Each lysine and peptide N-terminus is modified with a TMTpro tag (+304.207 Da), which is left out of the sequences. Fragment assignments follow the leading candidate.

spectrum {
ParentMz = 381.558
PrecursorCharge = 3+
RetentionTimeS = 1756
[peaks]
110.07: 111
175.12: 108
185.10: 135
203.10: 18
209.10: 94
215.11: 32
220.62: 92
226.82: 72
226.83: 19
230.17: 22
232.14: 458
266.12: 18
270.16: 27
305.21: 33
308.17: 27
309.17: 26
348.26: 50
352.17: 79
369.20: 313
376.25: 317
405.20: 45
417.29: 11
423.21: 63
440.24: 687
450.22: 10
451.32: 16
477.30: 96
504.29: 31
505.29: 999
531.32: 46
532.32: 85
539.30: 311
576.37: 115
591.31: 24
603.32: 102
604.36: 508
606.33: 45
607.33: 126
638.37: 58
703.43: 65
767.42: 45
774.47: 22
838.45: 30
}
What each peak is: 175.12 y1, 232.14 y2, 369.20 y3, 185.10 y3 2+, 440.24 y4, 220.62 y4 2+, 539.30 y5, 270.16 y5 2+, 638.37 y6, 767.42 y7, 376.25 b1, 505.29 b2, 604.36 b3, 703.43 b4, 774.47 b5, 215.11 y2-NH3, 352.17 y3-NH3, 423.21 y4-NH3, 348.26 a1, 477.30 a2, 576.37 a3, 209.10 int AH, 266.12 int AHG, 308.17 int VAH, 110.07 Imm-H, 305.21 cleaved tag
Putative IDs:
1. AEVVAHGR	secure
PTMs: only the fixed ones
Explained intensity: 87%

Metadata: Peptides were generated by digestion with trypsin. Recorded on Orbitrap Fusion Lumos.